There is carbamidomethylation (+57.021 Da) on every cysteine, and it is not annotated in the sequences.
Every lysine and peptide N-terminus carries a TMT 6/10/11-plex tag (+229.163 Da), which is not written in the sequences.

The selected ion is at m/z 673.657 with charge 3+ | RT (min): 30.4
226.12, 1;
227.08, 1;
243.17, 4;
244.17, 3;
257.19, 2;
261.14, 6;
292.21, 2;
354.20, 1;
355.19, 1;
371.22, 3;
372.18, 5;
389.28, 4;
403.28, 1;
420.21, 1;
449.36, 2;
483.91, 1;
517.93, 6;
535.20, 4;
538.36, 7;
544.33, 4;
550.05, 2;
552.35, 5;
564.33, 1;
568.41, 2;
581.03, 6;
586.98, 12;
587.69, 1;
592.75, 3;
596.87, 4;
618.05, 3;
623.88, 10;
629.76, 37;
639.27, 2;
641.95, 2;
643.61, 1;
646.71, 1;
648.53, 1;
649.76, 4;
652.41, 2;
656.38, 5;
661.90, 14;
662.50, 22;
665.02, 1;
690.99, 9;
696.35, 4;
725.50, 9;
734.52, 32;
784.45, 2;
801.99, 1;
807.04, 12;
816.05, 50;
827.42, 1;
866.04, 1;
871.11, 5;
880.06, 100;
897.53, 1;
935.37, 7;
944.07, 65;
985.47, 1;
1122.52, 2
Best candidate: QPSGGQIHTGMGSYQQN
ID confidence: 0.99
Modified residues: only the fixed ones; Monoisotopic mass: 2017.9479 Da; Explained intensity: 71%; Bond coverage: 10 of 16; Observed mass: 2017.949 Da; Specificity: one end was not made by the enzyme; Order not fixed by the main ion series: Q1-G5, I7-H8, T9-G10
What each peak is:
243.17	y2-H2O
261.14	y2
371.22	y3-H2O
372.18	y3-NH3
389.28	y3
517.93	b8^2
535.20	y4-NH3
552.35	y4
596.87	b10^2
639.27	y5
656.38	b5
662.50	b11^2
690.99	b12^2
696.35	y6
725.50	b13-H2O^2
734.52	b13^2
784.45	b6
807.04	b14-H2O^2
816.05	b14^2
871.11	b15-H2O^2
880.06	b15^2
944.07	b16^2

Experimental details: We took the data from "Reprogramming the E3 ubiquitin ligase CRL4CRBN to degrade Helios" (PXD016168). The material is from Homo sapiens. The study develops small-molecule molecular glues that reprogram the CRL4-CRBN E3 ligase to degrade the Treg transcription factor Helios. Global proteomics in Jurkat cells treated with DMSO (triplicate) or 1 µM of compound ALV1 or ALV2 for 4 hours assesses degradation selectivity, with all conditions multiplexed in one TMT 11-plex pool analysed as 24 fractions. Experimental condition: run type: fraction series; strain: Jurkat; material: cells; health: T-cell acute lymphoblastic leukemia cell line; time: 4 hours; tmt channels: vehicle (DMSO) x3, ALV1 1 µM, ALV2 1 µM; fraction: 23. The protein sample was treated with trypsin for digestion. Instrument: Orbitrap Fusion Lumos, CID. MS2 resolution: low (0.5 m/z tolerance).